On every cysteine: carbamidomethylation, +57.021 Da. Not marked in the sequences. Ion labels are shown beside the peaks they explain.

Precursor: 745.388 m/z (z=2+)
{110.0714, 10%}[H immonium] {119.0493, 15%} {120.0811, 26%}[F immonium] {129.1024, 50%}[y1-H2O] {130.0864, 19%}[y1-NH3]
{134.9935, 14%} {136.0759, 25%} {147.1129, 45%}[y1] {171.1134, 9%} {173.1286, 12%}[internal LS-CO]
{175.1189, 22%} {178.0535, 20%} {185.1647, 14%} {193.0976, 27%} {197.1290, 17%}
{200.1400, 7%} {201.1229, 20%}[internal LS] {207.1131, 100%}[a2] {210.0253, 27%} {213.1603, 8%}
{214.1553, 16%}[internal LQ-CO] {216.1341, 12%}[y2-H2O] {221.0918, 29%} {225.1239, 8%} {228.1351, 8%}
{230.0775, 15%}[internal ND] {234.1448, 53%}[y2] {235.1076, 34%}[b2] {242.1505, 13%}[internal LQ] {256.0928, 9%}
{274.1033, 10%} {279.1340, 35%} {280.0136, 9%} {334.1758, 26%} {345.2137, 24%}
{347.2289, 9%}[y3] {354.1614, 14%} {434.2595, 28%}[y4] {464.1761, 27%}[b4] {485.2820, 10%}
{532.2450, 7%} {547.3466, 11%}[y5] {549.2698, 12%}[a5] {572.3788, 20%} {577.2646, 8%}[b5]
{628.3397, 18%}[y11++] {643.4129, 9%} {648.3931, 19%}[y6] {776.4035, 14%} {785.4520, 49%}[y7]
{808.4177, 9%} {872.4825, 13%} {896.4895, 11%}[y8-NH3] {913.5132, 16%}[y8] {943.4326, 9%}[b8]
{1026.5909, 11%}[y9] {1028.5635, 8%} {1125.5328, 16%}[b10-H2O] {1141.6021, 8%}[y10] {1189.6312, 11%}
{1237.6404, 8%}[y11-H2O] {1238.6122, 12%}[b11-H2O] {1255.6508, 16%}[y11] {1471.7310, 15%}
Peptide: SFNDLQHTLSLSK
Match probability: 0.99
Modified residues: none
Theoretical neutral mass: 1488.7573 Da
Organism: Saccharomyces cerevisiae
Measured neutral mass: 1488.761 Da
Order not fixed by the main ion series: S1-F2

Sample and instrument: Species listed for the study: Chlamydomonas reinhardtii and Saccharomyces cerevisiae. Recorded for this sample: material: cell lysate; medium: full medium with 2% glucose; extract: GFP-Trap co-immunoprecipitation, on-bead tryptic digest. Peptides were produced with trypsin as the protease. The mass spectrometer was Q Exactive HF. Note that fragments of known charge are reported as if singly charged.